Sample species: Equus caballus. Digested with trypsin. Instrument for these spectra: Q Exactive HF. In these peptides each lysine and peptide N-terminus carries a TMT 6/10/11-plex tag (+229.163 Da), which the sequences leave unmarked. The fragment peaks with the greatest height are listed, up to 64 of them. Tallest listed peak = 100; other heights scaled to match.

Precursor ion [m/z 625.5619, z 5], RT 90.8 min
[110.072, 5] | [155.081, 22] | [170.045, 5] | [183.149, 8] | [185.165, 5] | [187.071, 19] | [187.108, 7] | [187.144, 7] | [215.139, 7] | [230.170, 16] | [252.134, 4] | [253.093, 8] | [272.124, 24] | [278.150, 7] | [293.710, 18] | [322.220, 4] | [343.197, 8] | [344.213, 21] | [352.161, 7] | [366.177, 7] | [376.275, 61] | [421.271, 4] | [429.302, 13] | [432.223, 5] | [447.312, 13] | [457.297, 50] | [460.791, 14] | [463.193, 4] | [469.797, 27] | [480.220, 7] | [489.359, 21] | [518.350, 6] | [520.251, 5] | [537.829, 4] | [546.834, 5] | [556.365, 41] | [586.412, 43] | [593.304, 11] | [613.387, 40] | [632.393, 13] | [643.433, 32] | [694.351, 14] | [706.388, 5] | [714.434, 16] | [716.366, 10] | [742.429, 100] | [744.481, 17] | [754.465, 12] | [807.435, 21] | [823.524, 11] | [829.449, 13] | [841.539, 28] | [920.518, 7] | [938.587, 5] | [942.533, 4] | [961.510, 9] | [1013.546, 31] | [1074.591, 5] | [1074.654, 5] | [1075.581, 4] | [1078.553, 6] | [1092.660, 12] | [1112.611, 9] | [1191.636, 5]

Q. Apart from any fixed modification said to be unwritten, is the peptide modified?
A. The answer is no.

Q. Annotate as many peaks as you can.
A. 110.072: imm(H) | 155.081: int PG | 187.071: int GE | 187.144: int IT-CO | 215.139: int IT | 230.170: tag ion | 252.134: int PGP | 253.093: int HD | 272.124: int VGD | 293.710: y_3++ | 322.220: y_4++ | 343.197: int TIQ | 344.213: b_1 | 352.161: int VHD | 366.177: int HDI | 376.275: y_1 | 421.271: y_6++ | 429.302: a_2 | 457.297: b_2 | 460.791: y_7-H2O++ | 469.797: y_7++ | 480.220: int QVHD | 489.359: y_2 | 537.829: y_9-H2O++ | 546.834: y_9++ | 556.365: b_3 | 586.412: y_3 | 613.387: b_4 | 643.433: y_4 | 714.434: a_5 | 742.429: b_5 | 744.481: y_5 | 823.524: y_6-H2O | 841.539: y_6 | 938.587: y_7 | 1013.546: b_8 | 1074.654: y_9-H2O | 1092.660: y_9 | 1112.611: b_9

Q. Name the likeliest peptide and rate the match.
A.
1) NIVGEVGDVITIQVHDIPGPPTGPIK (prob. 0.99)

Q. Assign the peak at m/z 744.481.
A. m/z 744.481: y_5, the last 5 residues (TGPIK), charge 1+.

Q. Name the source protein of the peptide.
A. Titin (TTN, A0A5F5PKC5), residues 22032 to 22057.

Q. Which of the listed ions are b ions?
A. b1, b2, b3, b4, b5, b8 and b9.

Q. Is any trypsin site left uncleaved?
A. No.